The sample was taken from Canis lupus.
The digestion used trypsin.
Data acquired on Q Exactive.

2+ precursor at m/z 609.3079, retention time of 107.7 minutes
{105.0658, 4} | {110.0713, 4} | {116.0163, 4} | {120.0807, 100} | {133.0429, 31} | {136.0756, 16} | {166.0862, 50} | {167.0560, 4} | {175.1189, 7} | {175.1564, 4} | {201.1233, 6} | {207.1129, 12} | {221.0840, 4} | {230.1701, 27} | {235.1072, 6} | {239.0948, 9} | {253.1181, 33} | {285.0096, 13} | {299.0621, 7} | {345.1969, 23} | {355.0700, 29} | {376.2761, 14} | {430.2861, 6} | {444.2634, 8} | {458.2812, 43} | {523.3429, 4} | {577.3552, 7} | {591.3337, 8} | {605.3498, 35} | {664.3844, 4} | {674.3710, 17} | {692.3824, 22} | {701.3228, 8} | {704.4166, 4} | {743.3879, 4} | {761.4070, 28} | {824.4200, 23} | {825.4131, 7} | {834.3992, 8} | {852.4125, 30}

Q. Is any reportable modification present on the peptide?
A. Affirmative: a TMT 6/10/11-plex tag on the N-terminus and carbamidomethylation on C5.

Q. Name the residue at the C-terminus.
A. Phenylalanine, symbol F.

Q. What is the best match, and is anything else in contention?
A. [+229.1629]-DLFSC[+57.0215]ISF (confidence 0.99)

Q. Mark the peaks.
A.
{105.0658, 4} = none | {110.0713, 4} = none | {116.0163, 4} = none | {120.0807, 100} = F immonium | {133.0429, 31} = C(cam) immonium | {136.0756, 16} = none | {166.0862, 50} = y1 | {167.0560, 4} = none | {175.1189, 7} = none | {175.1564, 4} = none | {201.1233, 6} = int. IS | {207.1129, 12} = none | {221.0840, 4} = none | {230.1701, 27} = cleaved tag | {235.1072, 6} = y2-H2O | {239.0948, 9} = none | {253.1181, 33} = y2 | {285.0096, 13} = none | {299.0621, 7} = none | {345.1969, 23} = b1 | {355.0700, 29} = none | {376.2761, 14} = none | {430.2861, 6} = a2 | {444.2634, 8} = none | {458.2812, 43} = b2 | {523.3429, 4} = none | {577.3552, 7} = a3 | {591.3337, 8} = none | {605.3498, 35} = b3 | {664.3844, 4} = a4 | {674.3710, 17} = b4-H2O | {692.3824, 22} = b4 | {701.3228, 8} = none | {704.4166, 4} = none | {743.3879, 4} = none | {761.4070, 28} = none | {824.4200, 23} = a5 | {825.4131, 7} = none | {834.3992, 8} = b5-H2O | {852.4125, 30} = b5

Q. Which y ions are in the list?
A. y1 and y2.